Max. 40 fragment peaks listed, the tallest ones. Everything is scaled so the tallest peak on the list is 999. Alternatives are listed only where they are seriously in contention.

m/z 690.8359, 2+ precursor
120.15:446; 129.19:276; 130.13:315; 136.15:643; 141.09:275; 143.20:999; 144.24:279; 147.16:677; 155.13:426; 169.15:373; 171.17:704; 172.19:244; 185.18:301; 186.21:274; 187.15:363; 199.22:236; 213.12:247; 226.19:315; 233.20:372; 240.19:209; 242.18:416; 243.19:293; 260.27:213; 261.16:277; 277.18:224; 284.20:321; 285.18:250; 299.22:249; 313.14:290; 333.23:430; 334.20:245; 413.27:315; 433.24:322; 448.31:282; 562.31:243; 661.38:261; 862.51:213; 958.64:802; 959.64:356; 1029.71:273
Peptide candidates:
1. AVANYDSVLDGEK (99%)
Formula: C59H93N15O23
Calculated monoisotopic mass: 1379.6569 Da
Error: +0.3 ppm
Intensity explained: 33%
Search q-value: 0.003
Protein: Peroxisomal multifunctional enzyme type 2 (LOC409986, A0A7M7H4U4)
Position in protein: 70-82
Order not fixed by the main ion series: A1-V2, N4-Y5, D6-L9, G11-E12
Marked peaks:
a2: 143.20
b2: 171.17
y1: 147.16
imm. Y: 136.15
y3: 333.23
b3: 242.18
y4: 448.31
y1-H2O: 129.19
y8: 862.51

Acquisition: The sample is from Apis mellifera. Sample conditions: material: hemocytes; extract: cell-surface tryptic shaving peptides. Protein digestion was performed with trypsin. The peptide ions were fragmented by HCD; the mass spectrometer was Orbitrap Exploris 240. Low-resolution MS/MS; allow 0.5 m/z on fragment masses.